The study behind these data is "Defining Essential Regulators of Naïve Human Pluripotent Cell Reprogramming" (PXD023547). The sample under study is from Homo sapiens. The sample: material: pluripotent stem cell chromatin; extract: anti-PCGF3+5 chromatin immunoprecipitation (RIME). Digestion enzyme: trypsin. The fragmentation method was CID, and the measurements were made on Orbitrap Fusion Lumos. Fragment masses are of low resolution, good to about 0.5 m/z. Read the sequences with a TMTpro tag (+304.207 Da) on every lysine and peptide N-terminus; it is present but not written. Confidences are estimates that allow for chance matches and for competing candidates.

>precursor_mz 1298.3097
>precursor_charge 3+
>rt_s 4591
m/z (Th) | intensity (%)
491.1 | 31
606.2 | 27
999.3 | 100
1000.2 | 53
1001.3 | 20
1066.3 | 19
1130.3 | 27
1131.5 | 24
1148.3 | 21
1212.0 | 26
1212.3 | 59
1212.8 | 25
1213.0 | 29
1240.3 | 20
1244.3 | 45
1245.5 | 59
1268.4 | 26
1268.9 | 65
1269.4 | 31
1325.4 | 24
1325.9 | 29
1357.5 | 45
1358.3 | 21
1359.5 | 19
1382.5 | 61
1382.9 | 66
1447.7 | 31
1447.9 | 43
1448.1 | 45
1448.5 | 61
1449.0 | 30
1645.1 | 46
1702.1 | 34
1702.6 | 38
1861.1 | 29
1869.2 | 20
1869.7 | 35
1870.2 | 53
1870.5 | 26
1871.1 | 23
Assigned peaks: 999.3: y8+; 1130.3: y9+ +M; 1244.3: y10+ +N; 1357.5: y11+ +L; 1240.3: y20++; 1702.1: y25++; 491.1: b2+ +AD; 606.2: b3+ +N(+0.98); 1066.3: b13++; 1212.3: b15++ +YE; 1268.9: b16++ +I; 1325.4: b17++ +L; 1382.5: b18++ +N; 1448.1: b19++ +M; 1000.2: y8+ isotope
Proposed sequence: ADN(+0.98)NFNKEQQNAFYEILNMPNLNEEQR
Match probability: 45%
Other possibilities: ADNNFNKEQQN(+0.98)AFYEILNMPNLNEEQR (prob. 15%); ADNN(+0.98)FNKEQQNAFYEILNMPNLNEEQR (prob. 10%); ADNNFN(+0.98)KEQQNAFYEILNMPNLNEEQR (prob. 10%); anything else (prob. 20%)
Too few site-determining ions to place the modification firmly.